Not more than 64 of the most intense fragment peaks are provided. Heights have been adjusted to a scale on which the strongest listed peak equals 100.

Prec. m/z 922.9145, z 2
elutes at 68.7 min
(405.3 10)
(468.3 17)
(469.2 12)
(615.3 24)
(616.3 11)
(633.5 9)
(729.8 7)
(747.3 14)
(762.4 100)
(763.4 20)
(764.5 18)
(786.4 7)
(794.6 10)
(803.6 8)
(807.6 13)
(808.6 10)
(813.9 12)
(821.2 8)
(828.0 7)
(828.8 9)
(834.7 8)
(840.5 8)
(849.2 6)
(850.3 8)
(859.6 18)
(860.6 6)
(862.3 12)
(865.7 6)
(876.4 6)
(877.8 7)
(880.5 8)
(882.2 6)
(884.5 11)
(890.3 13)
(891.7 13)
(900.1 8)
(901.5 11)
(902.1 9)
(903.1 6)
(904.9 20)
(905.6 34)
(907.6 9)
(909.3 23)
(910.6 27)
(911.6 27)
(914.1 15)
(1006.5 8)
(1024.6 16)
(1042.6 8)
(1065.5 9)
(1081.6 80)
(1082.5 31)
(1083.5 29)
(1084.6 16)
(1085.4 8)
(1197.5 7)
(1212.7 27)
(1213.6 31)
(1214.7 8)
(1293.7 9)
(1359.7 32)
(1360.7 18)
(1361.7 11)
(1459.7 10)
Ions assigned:
y(3): 405.3
b(4)-H2O: 468.3
b(5)-H2O: 615.3
b(5): 633.5
y(12) 2+: 729.8
b(6)-NH3: 747.3
y(6): 762.4
y(6) isotope: 763.4
y(13) 2+: 794.6
p-H2O 2+: 914.1
y(8)-H2O: 1006.5
y(8): 1024.6
b(9)-H2O: 1065.5
y(9): 1081.6
y(9) isotope: 1082.5
b(9): 1083.5
b(9) isotope: 1084.6
y(10): 1212.7
b(11): 1293.7
y(11): 1359.7
y(11) isotope: 1360.7
Candidate: EQEVFMGDFPLM(+15.99)TER
Match confidence: secure
Close rivals: none
PTMs: oxidation on M12; Chemical formula: C80H121N19O27S2; Calculated monoisotopic mass: 1843.8121 Da; Precursor mass error: +1.3 ppm; Matched intensity: 50%; Bond coverage: 9 of 14; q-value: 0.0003; From protein: DNA-directed RNA polymerase subunit beta (rpoB, Q18CF1); Position in protein: 107-121; Observed mass: 1843.814 Da

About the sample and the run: Sample: Clostridioides difficile 050-P50-2011. The sample: material: cells (cytoplasmic proteome); genotype: wild type; treatment: low iron; dose: 0.2 µM iron; time: exponential growth phase; medium: Clostridium difficile minimal medium (CDMM). Cleavage enzyme: trypsin. Instrument: LTQ Orbitrap Elite; fragmentation: CID. MS2 resolution: low (0.5 m/z tolerance).